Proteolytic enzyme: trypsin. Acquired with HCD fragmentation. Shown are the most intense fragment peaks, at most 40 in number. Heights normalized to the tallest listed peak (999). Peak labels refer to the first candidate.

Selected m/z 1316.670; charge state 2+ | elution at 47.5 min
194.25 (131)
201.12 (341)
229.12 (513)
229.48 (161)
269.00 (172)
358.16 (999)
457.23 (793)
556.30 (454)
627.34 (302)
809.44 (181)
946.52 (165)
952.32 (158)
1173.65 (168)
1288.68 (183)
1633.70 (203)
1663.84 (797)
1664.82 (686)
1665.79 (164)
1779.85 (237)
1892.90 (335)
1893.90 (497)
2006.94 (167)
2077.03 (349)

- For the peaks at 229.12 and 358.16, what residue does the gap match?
  With a residue mass of 129.04, glutamate (E) matches the gap of 129.04.

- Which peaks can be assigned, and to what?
  a2	201.12
b2	229.12
b3	358.16
b4	457.23
b5	556.30
b6	627.34
y7	946.52
y9	1173.65
y10	1288.68
y13	1663.84
y15	1892.90
y15 M+1	1893.90
y17	2077.03

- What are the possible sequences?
  DIEVVAINDPFMDLNHLC[Carbamidomethyl]YLLK
Assignment confidence: 99%

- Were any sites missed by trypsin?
  None present.

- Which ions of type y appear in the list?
  y7, y9, y10, y13, y15 and y17.

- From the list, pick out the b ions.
  b2, b3, b4, b5 and b6.